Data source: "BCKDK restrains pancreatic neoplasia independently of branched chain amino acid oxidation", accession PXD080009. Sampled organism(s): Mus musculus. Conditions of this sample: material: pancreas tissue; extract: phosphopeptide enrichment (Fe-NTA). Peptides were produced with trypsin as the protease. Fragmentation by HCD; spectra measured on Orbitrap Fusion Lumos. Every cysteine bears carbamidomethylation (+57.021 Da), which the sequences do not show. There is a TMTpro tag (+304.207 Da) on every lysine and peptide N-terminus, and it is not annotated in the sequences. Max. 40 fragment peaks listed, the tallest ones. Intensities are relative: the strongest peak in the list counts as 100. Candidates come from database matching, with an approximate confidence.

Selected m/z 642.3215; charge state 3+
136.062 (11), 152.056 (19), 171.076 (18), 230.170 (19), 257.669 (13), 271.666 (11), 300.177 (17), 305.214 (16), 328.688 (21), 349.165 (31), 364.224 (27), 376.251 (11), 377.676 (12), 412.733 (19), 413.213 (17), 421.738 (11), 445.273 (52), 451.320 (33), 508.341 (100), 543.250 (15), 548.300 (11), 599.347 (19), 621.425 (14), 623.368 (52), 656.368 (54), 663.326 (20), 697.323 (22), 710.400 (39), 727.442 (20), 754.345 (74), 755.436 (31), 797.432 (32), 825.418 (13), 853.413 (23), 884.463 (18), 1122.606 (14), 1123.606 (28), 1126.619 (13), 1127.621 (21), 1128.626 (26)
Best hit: AS[+79.9663]PGGVSTSSSDGK [0.99]
Mods: phosphorylation on S2; Theoretical neutral mass: 1923.9436 Da; Bonds covered: 11 of 13; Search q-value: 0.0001; Protein match: Atrophin-1 (Atn1, O35126); Position in protein: 33-46; Protein's organism: Mus musculus; Order not fixed by the main ion series: P3-G4, S7-T8
Assigned peaks:
136.062 11 unassigned
152.056 19 unassigned
171.076 18 unassigned
230.170 19 unassigned
257.669 13 unassigned
271.666 11 unassigned
300.177 17 unassigned
305.214 16 cleaved tag
328.688 21 unassigned
349.165 31 unassigned
364.224 27 unassigned
376.251 11 b1
377.676 12 unassigned
412.733 19 unassigned
413.213 17 unassigned
421.738 11 unassigned
445.273 52 b2-H3PO4
451.320 33 y1
508.341 100 y2
543.250 15 b2
548.300 11 unassigned
599.347 19 b4-H3PO4
621.425 14 unassigned
623.368 52 y3
656.368 54 b5-H3PO4
663.326 20 unassigned
697.323 22 b4
710.400 39 y4
727.442 20 unassigned
754.345 74 b5
755.436 31 b6-H3PO4
797.432 32 y5
825.418 13 a6
853.413 23 b6
884.463 18 y6
1122.606 14 unassigned
1123.606 28 unassigned
1126.619 13 unassigned
1127.621 21 unassigned
1128.626 26 unassigned